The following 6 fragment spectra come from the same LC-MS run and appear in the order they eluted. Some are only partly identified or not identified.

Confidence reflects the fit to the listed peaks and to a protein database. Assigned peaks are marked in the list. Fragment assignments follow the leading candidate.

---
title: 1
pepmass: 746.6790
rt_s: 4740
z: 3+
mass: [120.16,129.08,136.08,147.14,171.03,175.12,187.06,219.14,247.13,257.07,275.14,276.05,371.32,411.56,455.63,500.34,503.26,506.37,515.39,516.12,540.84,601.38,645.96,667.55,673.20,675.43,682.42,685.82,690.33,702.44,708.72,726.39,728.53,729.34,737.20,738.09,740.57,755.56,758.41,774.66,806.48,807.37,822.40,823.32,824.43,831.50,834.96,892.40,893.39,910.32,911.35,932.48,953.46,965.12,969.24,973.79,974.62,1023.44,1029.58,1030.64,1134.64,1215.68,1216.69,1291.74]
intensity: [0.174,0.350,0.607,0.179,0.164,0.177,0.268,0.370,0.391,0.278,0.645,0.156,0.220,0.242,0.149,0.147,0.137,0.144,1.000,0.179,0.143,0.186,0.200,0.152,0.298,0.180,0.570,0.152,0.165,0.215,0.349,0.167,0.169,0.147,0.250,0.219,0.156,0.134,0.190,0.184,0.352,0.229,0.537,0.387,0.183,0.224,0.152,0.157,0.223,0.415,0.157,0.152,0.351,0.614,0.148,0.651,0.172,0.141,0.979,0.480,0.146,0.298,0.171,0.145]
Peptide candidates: no reliable match

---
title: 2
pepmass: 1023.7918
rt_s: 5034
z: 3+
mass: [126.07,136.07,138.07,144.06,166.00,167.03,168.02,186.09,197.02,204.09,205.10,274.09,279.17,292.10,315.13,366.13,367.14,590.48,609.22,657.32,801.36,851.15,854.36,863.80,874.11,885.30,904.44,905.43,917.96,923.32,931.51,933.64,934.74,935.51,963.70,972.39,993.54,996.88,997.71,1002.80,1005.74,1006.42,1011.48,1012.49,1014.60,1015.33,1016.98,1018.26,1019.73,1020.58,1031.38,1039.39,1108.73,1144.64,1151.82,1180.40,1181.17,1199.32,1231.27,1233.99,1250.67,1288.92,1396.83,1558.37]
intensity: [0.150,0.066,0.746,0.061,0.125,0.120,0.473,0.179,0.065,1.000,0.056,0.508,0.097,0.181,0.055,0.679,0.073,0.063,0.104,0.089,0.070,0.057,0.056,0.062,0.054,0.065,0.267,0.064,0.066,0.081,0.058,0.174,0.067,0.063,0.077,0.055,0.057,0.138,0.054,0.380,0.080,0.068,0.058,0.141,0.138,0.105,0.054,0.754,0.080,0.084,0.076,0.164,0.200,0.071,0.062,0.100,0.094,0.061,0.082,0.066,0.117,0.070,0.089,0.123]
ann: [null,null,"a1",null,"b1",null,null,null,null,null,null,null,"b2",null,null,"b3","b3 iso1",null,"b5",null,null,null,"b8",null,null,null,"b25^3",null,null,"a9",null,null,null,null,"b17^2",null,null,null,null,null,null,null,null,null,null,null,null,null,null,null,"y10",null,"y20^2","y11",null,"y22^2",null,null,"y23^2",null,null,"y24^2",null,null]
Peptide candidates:
1. (+27.99)-HLSQDTGSPSGM(+15.99)RPWEDLPSQDTGSPSR [35%]
2. other [65%]

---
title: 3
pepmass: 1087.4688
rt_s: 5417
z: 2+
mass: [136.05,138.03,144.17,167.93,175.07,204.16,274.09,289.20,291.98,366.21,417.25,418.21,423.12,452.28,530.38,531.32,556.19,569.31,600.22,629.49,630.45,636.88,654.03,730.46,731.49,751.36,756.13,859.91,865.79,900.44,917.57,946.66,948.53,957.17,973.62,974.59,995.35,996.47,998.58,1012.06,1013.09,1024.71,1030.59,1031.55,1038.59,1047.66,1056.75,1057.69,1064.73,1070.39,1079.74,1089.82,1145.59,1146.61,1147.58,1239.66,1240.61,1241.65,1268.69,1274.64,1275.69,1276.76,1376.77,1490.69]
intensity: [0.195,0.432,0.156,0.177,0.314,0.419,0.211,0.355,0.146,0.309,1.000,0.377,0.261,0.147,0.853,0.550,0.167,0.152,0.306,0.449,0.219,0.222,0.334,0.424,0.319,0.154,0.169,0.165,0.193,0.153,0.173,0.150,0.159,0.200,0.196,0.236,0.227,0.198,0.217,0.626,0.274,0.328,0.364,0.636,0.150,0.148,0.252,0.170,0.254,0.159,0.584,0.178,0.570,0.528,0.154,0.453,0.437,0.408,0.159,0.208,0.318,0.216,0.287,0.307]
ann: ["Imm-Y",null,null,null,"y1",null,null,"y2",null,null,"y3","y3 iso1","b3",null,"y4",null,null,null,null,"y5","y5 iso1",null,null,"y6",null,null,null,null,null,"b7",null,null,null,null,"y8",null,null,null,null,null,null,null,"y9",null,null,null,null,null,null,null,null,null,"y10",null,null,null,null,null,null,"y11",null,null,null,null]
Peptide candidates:
1. VYC(+57.02)DM(+15.99)NTEN(+0.98)GGWTVIQNR [75%]
2. VYC(+57.02)DM(+15.99)NTENGGWTVIQ(+0.98)NR [15%]
These differ only in where the modification sits.

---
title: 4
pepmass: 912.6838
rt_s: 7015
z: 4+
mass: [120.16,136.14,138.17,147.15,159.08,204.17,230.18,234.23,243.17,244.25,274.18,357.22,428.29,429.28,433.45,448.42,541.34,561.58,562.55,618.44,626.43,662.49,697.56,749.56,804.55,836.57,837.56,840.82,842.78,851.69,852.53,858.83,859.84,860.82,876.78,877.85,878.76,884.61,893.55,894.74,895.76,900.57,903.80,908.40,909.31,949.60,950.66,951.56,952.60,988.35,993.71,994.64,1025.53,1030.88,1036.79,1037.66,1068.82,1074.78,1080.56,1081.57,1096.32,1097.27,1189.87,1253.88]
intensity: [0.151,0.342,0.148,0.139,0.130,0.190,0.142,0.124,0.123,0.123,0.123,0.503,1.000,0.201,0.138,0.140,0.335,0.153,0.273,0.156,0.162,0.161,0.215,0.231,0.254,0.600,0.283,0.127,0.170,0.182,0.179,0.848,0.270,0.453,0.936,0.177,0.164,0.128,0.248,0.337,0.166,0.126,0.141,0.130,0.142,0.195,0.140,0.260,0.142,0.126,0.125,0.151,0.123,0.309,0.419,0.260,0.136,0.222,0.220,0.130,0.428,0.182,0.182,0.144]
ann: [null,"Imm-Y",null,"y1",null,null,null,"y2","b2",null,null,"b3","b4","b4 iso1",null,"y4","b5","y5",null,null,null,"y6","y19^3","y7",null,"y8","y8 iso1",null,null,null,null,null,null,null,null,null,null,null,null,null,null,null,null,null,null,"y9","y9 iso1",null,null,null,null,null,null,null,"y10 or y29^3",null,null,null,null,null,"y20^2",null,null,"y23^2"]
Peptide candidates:
1. (+27.99)-VDNALQSGNSQESVTEQDSKDSTYSLSSTLTLSK [90%]

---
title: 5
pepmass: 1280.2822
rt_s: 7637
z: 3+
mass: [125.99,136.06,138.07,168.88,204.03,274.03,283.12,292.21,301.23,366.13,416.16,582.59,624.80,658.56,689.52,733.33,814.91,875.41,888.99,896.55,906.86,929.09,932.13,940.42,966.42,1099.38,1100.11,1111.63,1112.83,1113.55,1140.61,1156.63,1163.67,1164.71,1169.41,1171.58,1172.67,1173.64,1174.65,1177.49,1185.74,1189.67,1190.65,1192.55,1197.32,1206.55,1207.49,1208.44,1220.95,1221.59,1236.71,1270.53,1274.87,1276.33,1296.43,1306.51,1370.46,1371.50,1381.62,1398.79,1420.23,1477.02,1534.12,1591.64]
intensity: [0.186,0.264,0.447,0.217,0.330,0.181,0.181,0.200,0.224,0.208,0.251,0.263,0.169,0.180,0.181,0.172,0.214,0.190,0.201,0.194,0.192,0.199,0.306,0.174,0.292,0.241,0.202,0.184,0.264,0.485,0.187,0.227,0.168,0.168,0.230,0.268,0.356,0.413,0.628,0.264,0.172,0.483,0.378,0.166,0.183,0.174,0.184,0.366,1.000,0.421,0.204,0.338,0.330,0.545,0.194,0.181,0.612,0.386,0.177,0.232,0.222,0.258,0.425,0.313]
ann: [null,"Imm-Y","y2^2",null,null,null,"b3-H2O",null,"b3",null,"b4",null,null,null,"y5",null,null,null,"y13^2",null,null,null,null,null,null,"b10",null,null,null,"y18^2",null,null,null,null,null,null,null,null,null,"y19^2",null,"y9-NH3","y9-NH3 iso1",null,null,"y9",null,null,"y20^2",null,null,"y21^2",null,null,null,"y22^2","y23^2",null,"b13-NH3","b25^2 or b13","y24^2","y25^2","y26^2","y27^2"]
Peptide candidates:
1. NSVDELNNNVEAVSQTSSSSFQ(+0.98)YMYLLKDLWQK [35%]
2. NSVDELNNNVEAVSQTSSSSFQYMYLLKDLWQK at M+1 [20%]
3. NSVDELNNNVEAVSQTSSSSFQYMYLLKDLWQ(+0.98)K [15%]
4. NSVDELNNNVEAVSQ(+0.98)TSSSSFQYMYLLKDLWQK [15%]
5. other [15%]

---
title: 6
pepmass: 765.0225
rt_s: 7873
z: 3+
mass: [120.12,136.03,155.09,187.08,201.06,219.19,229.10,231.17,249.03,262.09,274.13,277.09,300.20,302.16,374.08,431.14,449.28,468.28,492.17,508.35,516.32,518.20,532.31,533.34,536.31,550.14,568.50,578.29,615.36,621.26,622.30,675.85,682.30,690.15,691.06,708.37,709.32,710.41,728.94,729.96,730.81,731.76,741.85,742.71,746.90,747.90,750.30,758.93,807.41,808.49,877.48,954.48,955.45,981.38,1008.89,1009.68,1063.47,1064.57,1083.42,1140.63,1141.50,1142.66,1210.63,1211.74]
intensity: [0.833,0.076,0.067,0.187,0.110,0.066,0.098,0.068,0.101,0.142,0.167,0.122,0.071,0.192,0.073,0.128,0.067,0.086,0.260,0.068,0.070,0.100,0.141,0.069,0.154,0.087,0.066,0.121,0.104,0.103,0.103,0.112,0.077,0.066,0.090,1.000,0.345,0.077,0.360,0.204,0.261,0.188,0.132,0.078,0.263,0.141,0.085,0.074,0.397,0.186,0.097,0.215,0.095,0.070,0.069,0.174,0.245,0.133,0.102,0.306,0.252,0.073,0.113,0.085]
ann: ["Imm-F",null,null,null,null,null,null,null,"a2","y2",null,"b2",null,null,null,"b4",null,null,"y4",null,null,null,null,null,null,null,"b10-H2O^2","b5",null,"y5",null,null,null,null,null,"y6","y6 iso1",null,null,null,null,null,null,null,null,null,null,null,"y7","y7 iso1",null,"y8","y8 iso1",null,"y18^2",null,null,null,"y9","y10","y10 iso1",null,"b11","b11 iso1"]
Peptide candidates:
1. (+27.99)-TFPGFFSPMLGEFVSETESR [80%]
2. other [20%]

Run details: Source organism: Homo sapiens. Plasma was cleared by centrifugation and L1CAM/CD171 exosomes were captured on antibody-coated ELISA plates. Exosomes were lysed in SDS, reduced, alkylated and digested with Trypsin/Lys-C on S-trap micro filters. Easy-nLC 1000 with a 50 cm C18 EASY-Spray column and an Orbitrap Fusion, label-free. Sample details: material: neuron-derived exosomes from blood plasma; clinical group: Parkinson disease; extract: L1CAM immunocapture, S-trap tryptic digest. Protein cleavage by trypsin. Instrument and fragmentation method: Orbitrap Fusion, HCD. Expect fragment mass errors of up to 0.5 m/z.